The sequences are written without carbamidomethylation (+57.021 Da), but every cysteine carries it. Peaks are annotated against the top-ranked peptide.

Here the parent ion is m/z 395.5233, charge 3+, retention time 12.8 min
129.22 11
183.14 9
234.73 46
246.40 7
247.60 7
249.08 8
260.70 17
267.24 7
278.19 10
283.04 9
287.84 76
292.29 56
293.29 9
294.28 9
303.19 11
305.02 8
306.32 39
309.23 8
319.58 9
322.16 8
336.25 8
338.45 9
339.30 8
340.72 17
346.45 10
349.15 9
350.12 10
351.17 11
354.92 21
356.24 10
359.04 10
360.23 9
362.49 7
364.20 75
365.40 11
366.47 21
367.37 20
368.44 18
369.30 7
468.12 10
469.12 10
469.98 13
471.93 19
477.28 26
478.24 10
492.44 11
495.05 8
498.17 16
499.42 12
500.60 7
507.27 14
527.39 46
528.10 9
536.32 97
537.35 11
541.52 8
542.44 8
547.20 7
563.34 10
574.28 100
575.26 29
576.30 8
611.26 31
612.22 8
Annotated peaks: {"364.20": "y3", "477.28": "y4", "574.28": "y5", "287.84": "y5^2", "471.93": "y8^2", "536.32": "y9^2", "611.26": "b5", "306.32": "b5^2", "354.92": "b6^2", "365.40": "y3 13C", "478.24": "y4 13C", "575.26": "y5 13C", "612.22": "b5 13C"}
First choice: IEHACPICGK, near certain
Monoisotopic mass: 1183.5478 Da
Precursor mass error: +0.2 ppm
Protein's organism: Drosophila melanogaster
Precursor neutral mass: 1183.548 Da
Stretches of unproven order: H3-C5, C8-K10

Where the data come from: Derived from Drosophila melanogaster. The sample: material: whole larvae; genotype: act-Gal4, Gal80ts > UAS-Ihog-RFP; treatment: RFP-Trap pull-down of Ihog-RFP; time: 18 h transgene expression; extract: RFP-Trap immunoprecipitate. Enzyme: trypsin. The instrument in this experiment was LTQ Orbitrap Velos; ions were fragmented by CID. Fragments were measured at unit resolution, so match them within 0.5 m/z.